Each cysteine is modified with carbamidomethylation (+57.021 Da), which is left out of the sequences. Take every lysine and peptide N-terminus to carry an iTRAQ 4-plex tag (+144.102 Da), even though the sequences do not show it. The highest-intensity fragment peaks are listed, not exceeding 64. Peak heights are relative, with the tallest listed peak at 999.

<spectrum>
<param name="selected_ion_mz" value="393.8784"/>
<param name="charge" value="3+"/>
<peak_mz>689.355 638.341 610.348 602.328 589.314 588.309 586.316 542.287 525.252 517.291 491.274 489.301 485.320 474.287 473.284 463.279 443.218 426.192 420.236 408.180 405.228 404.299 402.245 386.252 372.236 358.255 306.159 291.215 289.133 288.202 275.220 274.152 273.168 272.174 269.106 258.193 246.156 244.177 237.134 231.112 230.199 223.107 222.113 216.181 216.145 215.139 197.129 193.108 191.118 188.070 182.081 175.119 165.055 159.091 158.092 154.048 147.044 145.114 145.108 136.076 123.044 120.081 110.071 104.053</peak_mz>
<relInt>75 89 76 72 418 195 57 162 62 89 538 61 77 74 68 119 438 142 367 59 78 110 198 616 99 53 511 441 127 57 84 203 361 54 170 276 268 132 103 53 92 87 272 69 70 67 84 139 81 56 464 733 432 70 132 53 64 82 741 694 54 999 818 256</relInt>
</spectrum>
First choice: QFAFVHMR, 0.99
Formula: C52[13C]3H82N15[15N]O11S
Theoretical neutral mass: 1178.6141 Da
Precursor error: -0.6 ppm
Backbone bonds with an ion: 7 of 7
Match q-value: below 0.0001
Interpreted peaks:
imm. M: 104.05
imm. H: 110.07
imm. F: 120.08
cleaved tag: 145.11
y1-NH3+: 158.09
y1+: 175.12
y3++: 222.11
VH internal: 237.13
HM internal: 269.11
b1+: 273.17
y2-NH3+: 289.13
y2+: 306.16
b2+: 420.24
y3-NH3+: 426.19
y3+: 443.22
a3+: 463.28
b3+: 491.27
y4+: 542.29
a4+: 610.35
b4+: 638.34
y5+: 689.36

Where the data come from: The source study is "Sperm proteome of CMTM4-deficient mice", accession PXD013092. In terms of species, the sample is from Mus musculus. Pooled sperm proteins reduced with DTT, alkylated with iodoacetamide, trypsin digested overnight, iTRAQ labelled; analysed on a Q Exactive. Recorded for this sample: material: sperm; itraq mix: Cmtm4 knockout and wild type. The protease used was trypsin. MS used: Q Exactive.